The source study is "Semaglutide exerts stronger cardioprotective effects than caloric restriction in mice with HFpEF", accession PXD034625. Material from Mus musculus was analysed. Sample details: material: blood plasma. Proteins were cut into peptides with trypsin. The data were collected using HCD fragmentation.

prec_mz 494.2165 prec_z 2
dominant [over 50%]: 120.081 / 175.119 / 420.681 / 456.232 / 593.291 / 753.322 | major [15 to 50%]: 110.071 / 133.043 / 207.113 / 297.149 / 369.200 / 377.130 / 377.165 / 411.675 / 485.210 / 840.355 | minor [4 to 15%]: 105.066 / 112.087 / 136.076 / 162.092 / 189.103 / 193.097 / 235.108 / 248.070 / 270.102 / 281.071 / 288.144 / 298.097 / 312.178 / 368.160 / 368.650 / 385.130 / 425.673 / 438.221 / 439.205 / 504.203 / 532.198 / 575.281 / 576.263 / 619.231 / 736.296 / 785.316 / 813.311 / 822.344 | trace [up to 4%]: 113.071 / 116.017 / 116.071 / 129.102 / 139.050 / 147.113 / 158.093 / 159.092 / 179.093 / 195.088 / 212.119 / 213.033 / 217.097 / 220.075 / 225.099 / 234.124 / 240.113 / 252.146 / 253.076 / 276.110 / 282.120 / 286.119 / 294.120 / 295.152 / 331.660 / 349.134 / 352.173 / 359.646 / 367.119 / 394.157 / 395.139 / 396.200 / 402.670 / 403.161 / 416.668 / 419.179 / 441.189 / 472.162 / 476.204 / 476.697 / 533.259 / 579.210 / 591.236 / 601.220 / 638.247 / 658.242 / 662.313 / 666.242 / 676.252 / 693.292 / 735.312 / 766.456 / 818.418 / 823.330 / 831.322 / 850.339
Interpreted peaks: imm. F at 120.081 | y4 at 456.232 | y5 at 593.291 | y7^2 at 420.681 | y6 at 753.322 | y1 at 175.119 | imm. C(cam) at 133.043 | imm. H at 110.071 | y5^2 at 297.149 | y6^2 at 377.165 | y7 at 840.355 | a2 at 207.113 | y3 at 369.200 | precursor-H2O^2 at 485.210 | b3-H2O at 377.130 | y7-H2O^2 at 411.675 | int(C[Carbamidomethyl]H) at 298.097 | y5-H2O^2 at 288.144 | y6-H2O^2 at 368.160 | b2 at 235.108 | a4 at 504.203 | y6-NH3^2 at 368.650 | y2 at 312.178 | y5-H2O at 575.281 | int(SC[Carbamidomethyl]H) at 385.130 | y4-H2O at 438.221 | a7 at 785.316 | y4-NH3 at 439.205 | int(C[Carbamidomethyl]H-CO) at 270.102 | y6-NH3 at 736.296 | int(SC[Carbamidomethyl]) at 248.070 | y5-NH3 at 576.263 | b7 at 813.311 | imm. R-NH3 at 112.087 | y7-H2O at 822.344 | b5 at 619.231 | b4 at 532.198 | int(HS) at 225.099 | y1-NH3 at 158.093 | y7-NH3 at 823.330 | b3 at 395.139 | int(SC[Carbamidomethyl]-CO) at 220.075 | b2-H2O at 217.097 | int(HSG) at 282.120 | y6-H2O at 735.312 | b6 at 676.252 | int(SC[Carbamidomethyl]H-H2O) at 367.119 | y2-NH3 at 295.152 | y3-NH3 at 352.173 | int(HSGH) at 419.179 | a5 at 591.236 | int(SC[Carbamidomethyl]HS) at 472.162 | b5-H2O at 601.220 | b6-H2O at 658.242 | int(GH) at 195.088
Top hit: FSC[Carbamidomethyl]HSGHR (confidence 99%)
Elemental formula: C40H58N16O12S; Matched intensity: 88%; Backbone bonds with an ion: 7 of 7; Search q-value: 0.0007; From protein: Complement factor H (Cfh, P06909); Location: 595-602; Organism: Mus musculus; Cleavage: one end was not made by the enzyme; Order not fixed by the main ion series: none